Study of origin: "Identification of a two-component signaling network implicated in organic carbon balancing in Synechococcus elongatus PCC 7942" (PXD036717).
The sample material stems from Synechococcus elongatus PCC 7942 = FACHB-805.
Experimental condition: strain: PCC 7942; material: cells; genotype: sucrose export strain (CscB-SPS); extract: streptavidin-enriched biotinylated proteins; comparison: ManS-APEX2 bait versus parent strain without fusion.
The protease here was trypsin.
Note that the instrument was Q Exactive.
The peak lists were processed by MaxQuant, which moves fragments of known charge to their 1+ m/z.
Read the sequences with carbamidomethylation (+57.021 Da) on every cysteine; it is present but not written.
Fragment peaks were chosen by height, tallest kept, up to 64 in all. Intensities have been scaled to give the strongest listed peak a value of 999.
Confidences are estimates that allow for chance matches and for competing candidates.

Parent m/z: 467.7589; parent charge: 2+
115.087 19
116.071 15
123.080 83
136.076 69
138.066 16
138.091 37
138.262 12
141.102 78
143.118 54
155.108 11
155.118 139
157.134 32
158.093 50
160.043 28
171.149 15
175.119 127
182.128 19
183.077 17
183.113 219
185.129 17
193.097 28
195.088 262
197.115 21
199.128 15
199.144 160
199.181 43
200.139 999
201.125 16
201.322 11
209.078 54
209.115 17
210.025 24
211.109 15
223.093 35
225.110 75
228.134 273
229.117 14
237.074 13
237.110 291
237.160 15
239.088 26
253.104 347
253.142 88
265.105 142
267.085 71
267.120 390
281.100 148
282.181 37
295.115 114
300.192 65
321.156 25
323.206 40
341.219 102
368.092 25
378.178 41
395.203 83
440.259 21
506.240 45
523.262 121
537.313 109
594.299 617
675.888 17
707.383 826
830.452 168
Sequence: NLLAQGYR
Chance of being right: 0.99
Other possibilities: n/a
Formula: C41H67N13O12
Monoisotopic mass: 933.5032 Da
Matched intensity: 49%
Backbone bonds with an ion: 5 of 7
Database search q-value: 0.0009
Neutral mass: 933.503 Da
Stretches of unproven order: N1-L2, G6-Y7
Fragment ions: y(1) = 175.119, y(3) = 395.203, y(4) = 523.262, y(5) = 594.299, y(6) = 707.383, b(2) = 228.134, b(3) = 341.219, y(1)-NH3 = 158.093, y(2)-NH3 = 321.156, y(3)-NH3 = 378.178, y(4)-NH3 = 506.240, b(2)-NH3 = 211.109, b(3)-H2O = 323.206, a(2) = 200.139, internal LA-CO = 157.134, internal LA = 185.129, immonium Y = 136.076